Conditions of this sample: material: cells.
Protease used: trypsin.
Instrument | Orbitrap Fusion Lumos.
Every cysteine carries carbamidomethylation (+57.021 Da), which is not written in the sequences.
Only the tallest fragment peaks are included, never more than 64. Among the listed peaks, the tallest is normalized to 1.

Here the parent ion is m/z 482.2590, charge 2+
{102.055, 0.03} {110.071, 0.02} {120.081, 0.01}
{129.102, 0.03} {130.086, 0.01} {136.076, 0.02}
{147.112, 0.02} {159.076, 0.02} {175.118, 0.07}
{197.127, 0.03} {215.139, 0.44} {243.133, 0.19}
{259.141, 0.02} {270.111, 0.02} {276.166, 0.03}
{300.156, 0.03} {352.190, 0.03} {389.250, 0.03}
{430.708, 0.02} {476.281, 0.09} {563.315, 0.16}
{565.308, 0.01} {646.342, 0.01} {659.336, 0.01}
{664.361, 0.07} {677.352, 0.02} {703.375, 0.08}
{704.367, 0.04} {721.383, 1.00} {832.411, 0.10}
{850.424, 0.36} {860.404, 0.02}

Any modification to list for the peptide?
Modifications to report: none.

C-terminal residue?
Arginine [R].

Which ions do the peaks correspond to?
imm E = 102.06 | int(GT) = 159.08 | y1 = 175.12 | a2 = 215.14 | b2 = 243.13 | y2-NH3 = 259.14 | y2 = 276.17 | b3 = 300.16 | y7-H2O^2 = 352.19 | y3 = 389.25 | y4 = 476.28 | y5 = 563.32 | y6 = 664.36 | y7-H2O = 703.38 | y7 = 721.38 | y8-H2O = 832.41 | y8 = 850.42

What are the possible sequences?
{"LEGTSSLTR": "firm"}

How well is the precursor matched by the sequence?
The m/z calculates to 482.2589, so the error is +0.2 ppm.

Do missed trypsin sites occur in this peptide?
It has none.

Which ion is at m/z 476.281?
That's y4 at m/z 476.281, in other words the last 4 residues (SLTR), charge 1+.

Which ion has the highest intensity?
The signal at m/z 721.383 is annotated y7: the last 7 residues (GTSSLTR), charge 1+.